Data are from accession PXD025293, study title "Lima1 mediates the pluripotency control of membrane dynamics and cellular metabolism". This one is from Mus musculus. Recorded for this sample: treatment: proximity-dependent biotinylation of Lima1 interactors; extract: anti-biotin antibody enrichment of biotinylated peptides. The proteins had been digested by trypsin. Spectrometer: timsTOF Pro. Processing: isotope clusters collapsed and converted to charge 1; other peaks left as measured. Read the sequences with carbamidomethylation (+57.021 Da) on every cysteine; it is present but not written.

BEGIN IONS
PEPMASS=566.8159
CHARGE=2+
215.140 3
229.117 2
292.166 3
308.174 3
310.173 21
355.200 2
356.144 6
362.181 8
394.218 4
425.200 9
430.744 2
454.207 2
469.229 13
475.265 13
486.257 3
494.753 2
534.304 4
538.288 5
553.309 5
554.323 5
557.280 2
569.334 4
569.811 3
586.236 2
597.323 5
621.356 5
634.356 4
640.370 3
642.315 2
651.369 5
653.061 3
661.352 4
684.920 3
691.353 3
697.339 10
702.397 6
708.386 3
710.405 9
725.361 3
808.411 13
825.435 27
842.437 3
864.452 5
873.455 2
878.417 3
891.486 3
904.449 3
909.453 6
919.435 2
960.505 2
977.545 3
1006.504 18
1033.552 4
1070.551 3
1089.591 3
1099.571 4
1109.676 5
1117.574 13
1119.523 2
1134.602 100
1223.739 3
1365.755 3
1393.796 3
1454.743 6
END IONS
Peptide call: IERIGAHSHI (prob. 0.30)
Observed mass: 1131.617 Da
Ions assigned: 569.334 b(5) | 640.370 b(6) +A | 864.452 b(8) +HS | 873.455 y(8)-NH3 | 215.140 a(2)